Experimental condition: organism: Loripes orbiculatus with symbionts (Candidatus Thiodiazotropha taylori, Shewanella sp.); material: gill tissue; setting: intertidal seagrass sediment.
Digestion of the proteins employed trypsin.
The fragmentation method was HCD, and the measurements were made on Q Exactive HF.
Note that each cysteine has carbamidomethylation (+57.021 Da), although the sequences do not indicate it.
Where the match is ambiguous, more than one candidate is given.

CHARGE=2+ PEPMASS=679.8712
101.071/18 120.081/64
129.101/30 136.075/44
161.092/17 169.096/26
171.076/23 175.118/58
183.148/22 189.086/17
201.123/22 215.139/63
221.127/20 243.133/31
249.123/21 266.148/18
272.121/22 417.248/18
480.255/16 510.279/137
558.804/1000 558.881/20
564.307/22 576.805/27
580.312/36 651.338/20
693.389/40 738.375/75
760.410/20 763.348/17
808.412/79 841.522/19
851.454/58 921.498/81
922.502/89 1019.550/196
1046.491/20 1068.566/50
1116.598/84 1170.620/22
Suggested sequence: ELPPALSSELFR
Match confidence: 99%
Also possible: none
Chemical formula: C62H99N15O19; Matched intensity: 74%; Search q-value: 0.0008; Source protein: Peptidylprolyl isomerase (JAZ07_19150, A0A9E4N6K0); Protein positions: 20-31; Observed mass: 1357.728 Da
Fragment annotation: 558.804 [y10++]; 1019.550 [y9]; 510.279 [y9++]; 922.502 [y8]; 1116.598 [y10]; 738.375 [y6]; 120.081 [imm. F]; 215.139 [a2]; 175.118 [y1]; 851.454 [y7]; 243.133 [b2]; 169.096 [int. PA]; 564.307 [y4]; 201.123 [int. LS]; 651.338 [y5]; 266.148 [int. PPA]